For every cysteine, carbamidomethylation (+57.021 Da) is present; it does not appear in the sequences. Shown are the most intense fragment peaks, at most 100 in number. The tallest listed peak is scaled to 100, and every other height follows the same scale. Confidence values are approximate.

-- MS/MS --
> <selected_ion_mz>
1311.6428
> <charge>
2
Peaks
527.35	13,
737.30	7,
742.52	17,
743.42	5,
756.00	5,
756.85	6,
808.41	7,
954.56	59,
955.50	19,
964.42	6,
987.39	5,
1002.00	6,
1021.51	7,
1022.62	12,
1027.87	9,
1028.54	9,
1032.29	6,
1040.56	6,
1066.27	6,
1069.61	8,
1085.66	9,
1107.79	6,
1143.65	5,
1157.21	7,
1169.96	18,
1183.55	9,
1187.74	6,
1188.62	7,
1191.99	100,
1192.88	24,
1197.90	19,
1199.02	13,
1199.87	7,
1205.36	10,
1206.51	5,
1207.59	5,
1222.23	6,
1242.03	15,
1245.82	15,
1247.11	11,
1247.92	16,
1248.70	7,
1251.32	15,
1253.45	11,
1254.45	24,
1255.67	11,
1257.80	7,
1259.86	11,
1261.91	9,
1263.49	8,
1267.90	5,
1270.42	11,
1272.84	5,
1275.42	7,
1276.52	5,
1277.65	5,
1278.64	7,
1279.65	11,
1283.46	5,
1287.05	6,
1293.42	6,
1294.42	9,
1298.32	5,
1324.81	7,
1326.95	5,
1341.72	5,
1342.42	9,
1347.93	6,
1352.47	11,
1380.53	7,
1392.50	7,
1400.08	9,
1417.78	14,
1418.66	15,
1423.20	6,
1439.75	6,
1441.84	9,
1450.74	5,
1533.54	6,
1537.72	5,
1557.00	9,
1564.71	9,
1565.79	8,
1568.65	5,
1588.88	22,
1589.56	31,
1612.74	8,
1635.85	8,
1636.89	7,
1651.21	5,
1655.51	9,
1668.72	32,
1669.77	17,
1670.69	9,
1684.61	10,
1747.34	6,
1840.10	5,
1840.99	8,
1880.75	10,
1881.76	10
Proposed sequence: GGLGPADSQGFAFYANDPDSKPLVAK [99%]
Modified residues: none | Elemental formula: C118H176N30O38 | Mass error: -2.0 ppm | Backbone bonds with an ion: 9 of 25 | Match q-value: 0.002 | Protein match: DJ-1/PfpI domain-containing protein (CHLRE_10g428950v5, A0A2K3D9Q4) | Measured neutral mass: 2621.271 Da | Stretches of unproven order: G1-A6, D7-F11, Y14-A15, P18-D19, S20-K21, P22-K26
Peak identities:
* 954.56 = y9
* 1668.72 = b17
* 955.50 = y9 13C
* 1669.77 = b17 13C
* 742.52 = y7
* 1418.66 = y13 13C
* 1417.78 = y13
* 527.35 = y5
* 1880.75 = b19
* 1881.76 = b19 13C
* 1085.66 = y20²⁺
* 1564.71 = y14
* 1183.55 = y11
* 1069.61 = y10
* 1635.85 = y15
* 1565.79 = y14 13C
* 1188.62 = b13-NH3
* 1636.89 = y15 13C
* 1040.56 = b12-H2O
* 1439.75 = b15
* 743.42 = y7 13C
* 987.39 = b11

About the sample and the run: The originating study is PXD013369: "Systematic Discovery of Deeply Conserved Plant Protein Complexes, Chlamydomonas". Species: Chlamydomonas reinhardtii. Enzyme used for proteolysis: trypsin. Fragment tolerance: 0.5 m/z.